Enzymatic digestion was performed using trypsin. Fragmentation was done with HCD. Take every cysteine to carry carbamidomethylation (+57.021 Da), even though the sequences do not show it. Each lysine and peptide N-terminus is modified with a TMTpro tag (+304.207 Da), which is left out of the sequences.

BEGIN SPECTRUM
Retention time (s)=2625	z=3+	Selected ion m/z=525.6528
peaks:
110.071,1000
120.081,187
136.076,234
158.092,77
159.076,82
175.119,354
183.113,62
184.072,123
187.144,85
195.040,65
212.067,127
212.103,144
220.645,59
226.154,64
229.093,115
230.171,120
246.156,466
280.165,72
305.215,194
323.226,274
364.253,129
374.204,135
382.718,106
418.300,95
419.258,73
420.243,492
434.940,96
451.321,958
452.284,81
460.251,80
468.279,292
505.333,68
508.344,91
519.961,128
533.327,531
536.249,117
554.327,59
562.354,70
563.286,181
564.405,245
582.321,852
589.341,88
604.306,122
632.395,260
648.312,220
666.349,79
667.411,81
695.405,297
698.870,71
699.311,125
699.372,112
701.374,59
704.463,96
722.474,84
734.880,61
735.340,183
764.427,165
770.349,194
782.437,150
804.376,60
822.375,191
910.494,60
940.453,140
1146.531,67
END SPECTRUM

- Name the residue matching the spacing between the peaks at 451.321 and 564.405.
  The match is leucine or isoleucine (L/I): gap 113.084, residue mass 113.084.

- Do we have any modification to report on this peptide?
  None.

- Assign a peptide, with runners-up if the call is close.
  YNLSAGTIK
Conf.: 0.99

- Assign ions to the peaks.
  136.08 -> Y immonium, 305.22 -> cleaved tag, 451.32 -> y1+, 468.28 -> b1+, 564.41 -> y2+, 582.32 -> b2+, 667.41 -> a3+, 695.41 -> b3+, 704.46 -> y4-H2O+, 722.47 -> y4+, 764.43 -> b4-H2O+, 782.44 -> b4+, 910.49 -> b6+

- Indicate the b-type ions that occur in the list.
  b1, b2, b3, b4 and b6.

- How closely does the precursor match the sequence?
  Since the calculated m/z is 525.6514, the error works out to +2.6 ppm.

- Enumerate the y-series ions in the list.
  y1, y2 and y4.

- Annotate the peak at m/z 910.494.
  Identity of m/z 910.494: b6+ - the first 6 residues (YNLSAG), charge 1+.